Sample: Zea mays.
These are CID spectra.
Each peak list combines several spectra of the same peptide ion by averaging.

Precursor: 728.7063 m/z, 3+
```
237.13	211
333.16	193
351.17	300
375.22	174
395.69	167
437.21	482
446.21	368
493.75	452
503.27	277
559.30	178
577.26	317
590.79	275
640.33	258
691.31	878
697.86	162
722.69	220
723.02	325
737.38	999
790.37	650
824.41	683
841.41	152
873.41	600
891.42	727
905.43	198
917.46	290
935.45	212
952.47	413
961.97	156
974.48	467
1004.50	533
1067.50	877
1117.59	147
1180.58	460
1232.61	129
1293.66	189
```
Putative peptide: HVNPENVTLLDQSPHQLDK
How sure: secure, 99%
Mods: none; Matched intensity: 100%; Bonds covered: 15 of 18; Order not fixed by the main ion series: H1-V2, P4-E5, D18-K19
What each peak is: {"b2": 237.13, "b3-H2O": 333.16, "b3": 351.17, "y3": 375.22, "b7^2": 395.69, "b8-H2O^2": 437.21, "b8^2": 446.21, "b9-H2O^2": 493.75, "y4": 503.27, "b10^2": 559.30, "b5": 577.26, "y10^2": 590.79, "y5": 640.33, "b6": 691.31, "y12^2": 697.86, "precursor-H2O^3": 722.69, "precursor-NH3^3": 723.02, "y6": 737.38, "b7": 790.37, "y7": 824.41, "b15^2": 841.41, "b8-H2O": 873.41, "b8": 891.42, "b16^2": 905.43, "y16^2": 917.46, "y8-NH3": 935.45, "y8": 952.47, "b17^2": 961.97, "y17^2": 974.48, "b9": 1004.50, "y9": 1067.50, "b10": 1117.59, "y10": 1180.58, "b11": 1232.61, "y11": 1293.66}